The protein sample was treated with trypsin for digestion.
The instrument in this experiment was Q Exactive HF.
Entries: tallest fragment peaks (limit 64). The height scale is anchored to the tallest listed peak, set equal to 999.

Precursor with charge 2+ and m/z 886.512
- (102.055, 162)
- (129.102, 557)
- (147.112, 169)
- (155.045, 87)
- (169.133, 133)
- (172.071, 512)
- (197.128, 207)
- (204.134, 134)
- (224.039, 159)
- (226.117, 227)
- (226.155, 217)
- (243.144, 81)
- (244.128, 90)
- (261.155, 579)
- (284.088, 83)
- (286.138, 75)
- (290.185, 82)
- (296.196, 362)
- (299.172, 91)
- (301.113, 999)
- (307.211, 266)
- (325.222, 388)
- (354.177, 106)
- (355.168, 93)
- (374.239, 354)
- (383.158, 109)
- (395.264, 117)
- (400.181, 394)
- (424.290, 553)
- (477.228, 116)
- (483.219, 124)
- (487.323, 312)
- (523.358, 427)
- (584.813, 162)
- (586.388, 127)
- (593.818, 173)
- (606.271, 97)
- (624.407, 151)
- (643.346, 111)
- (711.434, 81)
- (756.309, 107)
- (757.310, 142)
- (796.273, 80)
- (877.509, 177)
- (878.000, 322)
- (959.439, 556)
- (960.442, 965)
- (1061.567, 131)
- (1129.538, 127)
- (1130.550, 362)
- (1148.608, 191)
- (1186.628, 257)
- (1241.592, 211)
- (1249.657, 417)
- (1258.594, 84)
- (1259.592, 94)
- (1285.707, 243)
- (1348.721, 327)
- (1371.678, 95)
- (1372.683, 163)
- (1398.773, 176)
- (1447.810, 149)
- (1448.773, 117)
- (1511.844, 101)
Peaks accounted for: y1+ = 147.112, y2+ = 261.155, y3+ = 374.239, y4+ = 487.323, y5+ = 586.388, y10+ = 1061.567, y11+ = 1148.608, y12+ = 1249.657, y13+ = 1348.721, y14+ = 1447.810, b2+ = 226.155, b3+ = 325.222, b4+ = 424.290, b5+ = 523.358, b6+ = 624.407, b7+ = 711.434, b12+ = 1186.628, b12++ = 593.818, b13+ = 1285.707, b13++ = 643.346, b14+ = 1398.773, b15+ = 1511.844, y1-H2O+ = 129.102, y2-H2O+ = 243.144, y2-NH3+ = 244.128, b3-H2O+ = 307.211, b12-H2O++ = 584.813, precursor-H2O++ = 877.509, precursor-NH3++ = 878.000, PV-CO internal = 169.133, PV internal = 197.128, PVV internal = 296.196, PVVV internal = 395.264, imm(E) = 102.055
First choice: KPVVVTSGTTSEVLLNK - 99%
Modifications: none | Chemical formula: C78H138N20O26 | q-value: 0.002 | Specificity: one end was not made by the enzyme | Stretches of unproven order: K1-P2, G8-E12